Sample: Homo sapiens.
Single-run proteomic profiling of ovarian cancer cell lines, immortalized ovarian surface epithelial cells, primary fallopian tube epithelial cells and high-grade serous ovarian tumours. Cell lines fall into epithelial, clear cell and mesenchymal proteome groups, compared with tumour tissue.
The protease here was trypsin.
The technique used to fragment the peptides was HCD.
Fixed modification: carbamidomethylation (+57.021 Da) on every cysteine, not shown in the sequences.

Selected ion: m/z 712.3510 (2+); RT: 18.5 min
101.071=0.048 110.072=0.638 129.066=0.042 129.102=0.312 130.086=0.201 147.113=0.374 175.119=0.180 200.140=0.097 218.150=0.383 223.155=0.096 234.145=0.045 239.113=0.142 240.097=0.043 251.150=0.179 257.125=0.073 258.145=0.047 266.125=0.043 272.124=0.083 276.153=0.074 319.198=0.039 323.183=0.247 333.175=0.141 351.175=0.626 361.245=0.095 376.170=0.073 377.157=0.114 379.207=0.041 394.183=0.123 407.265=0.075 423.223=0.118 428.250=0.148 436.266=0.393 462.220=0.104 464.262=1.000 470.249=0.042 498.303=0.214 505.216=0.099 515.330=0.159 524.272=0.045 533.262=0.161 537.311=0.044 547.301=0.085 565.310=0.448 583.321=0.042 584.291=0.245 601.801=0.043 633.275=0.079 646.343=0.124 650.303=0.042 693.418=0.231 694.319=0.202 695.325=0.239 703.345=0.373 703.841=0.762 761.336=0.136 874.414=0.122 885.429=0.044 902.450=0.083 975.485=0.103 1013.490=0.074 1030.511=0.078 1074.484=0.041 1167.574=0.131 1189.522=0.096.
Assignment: QQHQQQLAEDAK, probability 0.99
Chemical formula: C58H94N20O22 | Precursor error: +1.6 ppm | Matched intensity: 51% | Species: Homo sapiens | Order not shown by the fragments: none
Fragment matches:
101.071=0.048[a1] 110.072=0.638[H immonium] 129.066=0.042[?] 129.102=0.312[y1-H2O] 130.086=0.201[y1-NH3] 147.113=0.374[y1] 175.119=0.180[?] 200.140=0.097[y2-H2O] 218.150=0.383[y2] 223.155=0.096[?] 234.145=0.045[?] 239.113=0.142[b2-H2O] 240.097=0.043[b2-NH3] 251.150=0.179[?] 257.125=0.073[b2] 258.145=0.047[?] 266.125=0.043[int QH] 272.124=0.083[?] 276.153=0.074[?] 319.198=0.039[?] 323.183=0.247[?] 333.175=0.141[y3] 351.175=0.626[?] 361.245=0.095[?] 376.170=0.073[b3-H2O] 377.157=0.114[b3-NH3] 379.207=0.041[?] 394.183=0.123[b3] 407.265=0.075[?] 423.223=0.118[?] 428.250=0.148[?] 436.266=0.393[?] 462.220=0.104[y4] 464.262=1.000[?] 470.249=0.042[?] 498.303=0.214[?] 505.216=0.099[b4-NH3] 515.330=0.159[?] 524.272=0.045[?] 533.262=0.161[y5] 537.311=0.044[?] 547.301=0.085[?] 565.310=0.448[?] 583.321=0.042[?] 584.291=0.245[y10 2+] 601.801=0.043[?] 633.275=0.079[b5-NH3] 646.343=0.124[y6] 650.303=0.042[b5] 693.418=0.231[?] 694.319=0.202[?] 695.325=0.239[?] 703.345=0.373[prec-H2O 2+] 703.841=0.762[prec-NH3 2+] 761.336=0.136[b6-NH3] 874.414=0.122[b7-NH3] 885.429=0.044[y8-NH3] 902.450=0.083[y8] 975.485=0.103[?] 1013.490=0.074[y9-NH3] 1030.511=0.078[y9] 1074.484=0.041[b9-NH3] 1167.574=0.131[y10] 1189.522=0.096[b10-NH3].